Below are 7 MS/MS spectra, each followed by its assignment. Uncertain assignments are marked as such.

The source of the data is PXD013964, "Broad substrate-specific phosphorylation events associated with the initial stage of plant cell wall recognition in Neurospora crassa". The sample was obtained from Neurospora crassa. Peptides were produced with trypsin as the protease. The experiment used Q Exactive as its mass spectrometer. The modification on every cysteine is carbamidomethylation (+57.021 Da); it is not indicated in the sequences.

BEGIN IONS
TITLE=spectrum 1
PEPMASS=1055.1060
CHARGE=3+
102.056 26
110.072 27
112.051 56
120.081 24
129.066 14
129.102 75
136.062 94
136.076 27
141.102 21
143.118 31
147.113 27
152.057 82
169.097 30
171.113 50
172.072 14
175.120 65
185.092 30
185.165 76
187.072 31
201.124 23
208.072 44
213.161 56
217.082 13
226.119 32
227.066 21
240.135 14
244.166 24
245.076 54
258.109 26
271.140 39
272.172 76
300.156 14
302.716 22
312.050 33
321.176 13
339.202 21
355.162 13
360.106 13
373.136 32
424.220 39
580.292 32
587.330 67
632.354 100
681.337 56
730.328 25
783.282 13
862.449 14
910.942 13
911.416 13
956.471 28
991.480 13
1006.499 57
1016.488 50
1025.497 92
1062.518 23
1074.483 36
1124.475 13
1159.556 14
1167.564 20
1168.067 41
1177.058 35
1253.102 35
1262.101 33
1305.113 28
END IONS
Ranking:
1. AGEDEDTTVPDDASIRS(+79.97)HT(+79.97)PLTDSTASSK 45%
2. AGEDEDTTVPDDAS(+79.97)IRSHT(+79.97)PLTDSTASSK 30%
3. AGEDEDTTVPDDAS(+79.97)IRS(+79.97)HTPLTDSTASSK 10%
4. another sequence or form 15%
The peaks do not settle the modification site.
Protein's organism: Neurospora crassa; Precursor neutral mass: 3162.296 Da
Interpreted peaks, assuming the first:
y1 +K 147.113
y3 +SS 321.176
y6 +STA 580.292
y10 1006.499
b2 +AG 129.066
b3 +E 258.109
b4 +D 373.136
y1-H2O 129.102
y20-H3PO4(2+) 1074.483
Imm-E 102.056
Imm-H 110.072

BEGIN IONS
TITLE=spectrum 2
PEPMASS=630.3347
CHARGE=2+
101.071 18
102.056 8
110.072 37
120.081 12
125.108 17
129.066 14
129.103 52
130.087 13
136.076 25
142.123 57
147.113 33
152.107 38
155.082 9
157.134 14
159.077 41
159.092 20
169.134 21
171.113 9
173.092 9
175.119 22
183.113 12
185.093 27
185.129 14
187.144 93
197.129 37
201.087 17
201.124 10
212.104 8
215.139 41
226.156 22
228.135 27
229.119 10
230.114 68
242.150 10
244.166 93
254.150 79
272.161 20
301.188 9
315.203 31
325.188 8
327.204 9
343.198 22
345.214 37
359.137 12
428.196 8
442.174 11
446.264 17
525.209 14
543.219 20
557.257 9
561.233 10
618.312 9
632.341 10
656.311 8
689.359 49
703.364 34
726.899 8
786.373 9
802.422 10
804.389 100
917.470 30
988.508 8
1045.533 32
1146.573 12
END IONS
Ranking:
1. TIQDLNTEVAR 55%
2. TIQLDNTEVAR 30%
These differ by one swap of neighbours.
Precursor neutral mass: 1258.655 Da
Interpreted peaks, assuming the first:
y1 +R 175.119
y6 689.359
y8 +DL 917.470
y9 +Q 1045.533
b2 +TI 215.139
b3 +Q 343.198
b2-H2O 197.129
b3-H2O 325.188
a2 187.144
a3 315.203
Imm-Q 101.071
Imm-E 102.056

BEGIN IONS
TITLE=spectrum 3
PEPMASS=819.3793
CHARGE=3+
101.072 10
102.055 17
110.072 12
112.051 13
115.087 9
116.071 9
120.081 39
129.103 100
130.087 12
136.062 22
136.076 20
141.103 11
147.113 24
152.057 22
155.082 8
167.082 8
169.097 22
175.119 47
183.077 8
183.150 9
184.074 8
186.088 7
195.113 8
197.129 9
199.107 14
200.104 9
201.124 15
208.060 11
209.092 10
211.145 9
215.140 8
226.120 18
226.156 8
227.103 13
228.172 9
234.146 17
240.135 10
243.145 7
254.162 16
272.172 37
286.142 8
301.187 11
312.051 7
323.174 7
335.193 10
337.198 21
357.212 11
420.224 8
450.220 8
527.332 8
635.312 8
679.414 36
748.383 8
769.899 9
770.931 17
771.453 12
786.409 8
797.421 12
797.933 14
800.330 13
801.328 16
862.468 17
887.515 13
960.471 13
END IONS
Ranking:
1. VKEIT(+79.97)SEDEEEEAPKLVDTSK 50%
2. VKEITS(+79.97)EDEEEEAPKLVDTSK 40%
The peaks do not settle the modification site.
Protein's organism: Neurospora crassa; Precursor neutral mass: 2455.116 Da
Interpreted peaks, assuming the first:
y1 +K 147.113
y2 +S 234.146
y3 +T 335.193
y4 +D 450.220
y8 887.515
b2 +VK 228.172
b3 +E 357.212
y1-H2O 129.103
y1-NH3 130.087
y6-NH3(2+) 323.174
b2-NH3 211.145
Imm-E 102.055

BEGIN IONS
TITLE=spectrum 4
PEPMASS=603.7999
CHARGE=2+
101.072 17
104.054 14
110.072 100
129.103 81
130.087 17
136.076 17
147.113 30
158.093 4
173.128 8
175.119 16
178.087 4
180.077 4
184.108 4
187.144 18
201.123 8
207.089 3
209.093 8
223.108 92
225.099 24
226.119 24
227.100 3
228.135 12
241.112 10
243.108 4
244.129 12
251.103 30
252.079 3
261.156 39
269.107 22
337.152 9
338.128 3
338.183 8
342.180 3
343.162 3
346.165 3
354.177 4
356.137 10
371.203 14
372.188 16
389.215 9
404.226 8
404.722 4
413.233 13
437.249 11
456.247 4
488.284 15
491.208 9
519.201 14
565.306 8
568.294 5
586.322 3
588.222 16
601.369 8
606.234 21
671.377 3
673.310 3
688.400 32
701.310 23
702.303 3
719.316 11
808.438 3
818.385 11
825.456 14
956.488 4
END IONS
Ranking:
1. SYMHSIVQNK 99%
Monoisotopic mass: 1205.5863 Da; Protein's organism: Neurospora crassa; Precursor neutral mass: 1205.585 Da
Interpreted peaks:
y1 +K 147.113
y2 +N 261.156
y3 +Q 389.215
y4 +V 488.284
y5 +I 601.369
y6 +S 688.400
y7 +H 825.456
y7(2+) 413.233
b2 +SY 251.103
b4 +MH 519.201
b5 +S 606.234
b6 +I 719.316
b7 +V 818.385
y1-H2O 129.103
y1-NH3 130.087
y2-NH3 244.129
y3-H2O 371.203
y3-NH3 372.188
y6-NH3 671.377
y7-NH3 808.438
y7-H2O(2+) 404.226
y7-NH3(2+) 404.722
b5-H2O 588.222
b6-H2O 701.310
a2 223.108
a4 491.208
internal SI-CO 173.128
internal SI 201.123
internal HS-H2O 207.089
internal HS 225.099
internal VQ 228.135
internal MH-CO 241.112
internal QN 243.108
internal MH 269.107
internal MHS-H2O 338.128
internal HSI 338.183
internal VQN 342.180
internal MHS 356.137
internal HSIV 437.249
Imm-Q 101.072
Imm-M 104.054
Imm-H 110.072
Imm-Y 136.076

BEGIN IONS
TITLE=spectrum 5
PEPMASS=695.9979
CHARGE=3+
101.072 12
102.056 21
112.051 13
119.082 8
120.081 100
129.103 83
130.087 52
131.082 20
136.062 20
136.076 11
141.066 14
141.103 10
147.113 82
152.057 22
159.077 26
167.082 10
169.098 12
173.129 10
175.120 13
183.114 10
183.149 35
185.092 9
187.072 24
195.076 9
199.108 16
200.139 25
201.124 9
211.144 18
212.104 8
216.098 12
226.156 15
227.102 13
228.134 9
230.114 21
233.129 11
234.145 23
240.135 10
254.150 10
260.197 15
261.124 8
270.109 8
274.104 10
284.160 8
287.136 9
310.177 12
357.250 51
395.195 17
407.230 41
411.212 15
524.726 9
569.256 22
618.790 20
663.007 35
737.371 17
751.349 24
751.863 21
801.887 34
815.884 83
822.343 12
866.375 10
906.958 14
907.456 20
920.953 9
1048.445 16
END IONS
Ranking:
1. ADTQVVS(+79.97)PKKSLDDDPYK 60%
2. ADTQVVSPKKS(+79.97)LDDDPYK 30%
The peaks do not settle the modification site.
Protein's organism: Neurospora crassa; Precursor neutral mass: 2084.972 Da
Interpreted peaks, assuming the first:
y1 +K 147.113
y2 +Y 310.177
y3 +P 407.230
b2 +AD 187.072
y1-H2O 129.103
y1-NH3 130.087
y13-H3PO4(2+) 737.371
b3-H2O 270.109
a2 159.077
Imm-Q 101.072
Imm-Y 136.076

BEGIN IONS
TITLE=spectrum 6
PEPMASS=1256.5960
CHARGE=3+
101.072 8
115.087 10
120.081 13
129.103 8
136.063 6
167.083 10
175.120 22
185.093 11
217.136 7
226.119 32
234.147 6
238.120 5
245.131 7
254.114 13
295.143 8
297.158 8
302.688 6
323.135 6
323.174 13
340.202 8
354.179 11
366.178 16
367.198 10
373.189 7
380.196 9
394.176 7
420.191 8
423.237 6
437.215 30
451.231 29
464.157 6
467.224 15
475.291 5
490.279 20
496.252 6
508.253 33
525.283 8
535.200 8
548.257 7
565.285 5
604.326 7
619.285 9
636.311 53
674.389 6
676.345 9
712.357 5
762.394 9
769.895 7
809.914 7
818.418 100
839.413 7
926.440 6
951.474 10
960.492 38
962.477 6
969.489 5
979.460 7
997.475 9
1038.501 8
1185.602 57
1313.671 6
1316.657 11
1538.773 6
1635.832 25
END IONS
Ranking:
1. AS(+79.97)PQAAQPFASPPANSPFQSAPPQQPQPTGTNPFAR 90%
Monoisotopic mass: 3766.7529 Da; Protein's organism: Neurospora crassa; Precursor neutral mass: 3766.766 Da
Interpreted peaks:
y1 +R 175.120
y4 +PFA 490.279
y5 +N 604.326
y7 +GT 762.394
y9 +PT 960.492
y11 +PQ 1185.602
y12 +Q 1313.671
y14 +PQ 1538.773
y14(2+) 769.895
y15 +P 1635.832
y15(2+) 818.418
y25(2+) 1316.657
b4 464.157
b5 +A 535.200
y7-NH3(2+) 373.189
y13-H2O(2+) 712.357
y15-NH3(2+) 809.914
b3-H3PO4 238.120
b4-H3PO4 366.178
b5-H3PO4 437.215
b6-H3PO4 508.253
b7-H3PO4 636.311
b10-H3PO4 951.474
b11-H3PO4 1038.501
internal SP-H2O 167.083
internal SP 185.093
internal PF-CO 217.136
internal PQ 226.119
internal PF 245.131
internal PQA 297.158
internal PPQ 323.174
internal PQQ 354.179
internal PPAN 380.196
internal PPQQ 451.231
internal PPANS 467.224
internal PQAAQ 496.252
internal PPQQPQ 676.345
Imm-Q 101.072
Imm-F 120.081

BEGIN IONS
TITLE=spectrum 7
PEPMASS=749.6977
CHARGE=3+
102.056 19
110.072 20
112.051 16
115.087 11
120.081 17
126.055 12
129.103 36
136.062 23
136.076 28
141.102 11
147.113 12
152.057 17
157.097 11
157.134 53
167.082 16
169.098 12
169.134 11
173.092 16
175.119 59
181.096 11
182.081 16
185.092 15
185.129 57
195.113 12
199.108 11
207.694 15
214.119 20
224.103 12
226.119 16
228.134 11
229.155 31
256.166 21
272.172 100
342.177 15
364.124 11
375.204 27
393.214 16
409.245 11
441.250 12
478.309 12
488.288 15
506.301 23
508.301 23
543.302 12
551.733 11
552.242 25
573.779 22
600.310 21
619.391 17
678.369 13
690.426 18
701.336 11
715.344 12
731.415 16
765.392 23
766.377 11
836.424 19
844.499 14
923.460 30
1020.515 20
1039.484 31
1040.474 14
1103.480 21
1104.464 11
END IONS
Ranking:
1. IAATPPPTIIAPSGM(+15.99)DSTAS(+79.97)PR 60%
2. IAATPPPTIIAPSGM(+15.99)DS(+79.97)TASPR 20%
3. IAATPPPTIIAPSGM(+15.99)DST(+79.97)ASPR 10%
The peaks do not settle the modification site.
Protein's organism: Neurospora crassa; Precursor neutral mass: 2246.071 Da
Interpreted peaks, assuming the first:
y1 +R 175.119
y2 +P 272.172
b2 +IA 185.129
b3 +A 256.166
y6-H3PO4 600.310
y7-H3PO4 715.344
y11-H3PO4 1103.480
y11-H3PO4(2+) 552.242
b8-H2O 731.415
b9-H2O 844.499
a2 157.134
internal TPPP 393.214
internal PPTI 409.245
internal PPPTI 506.301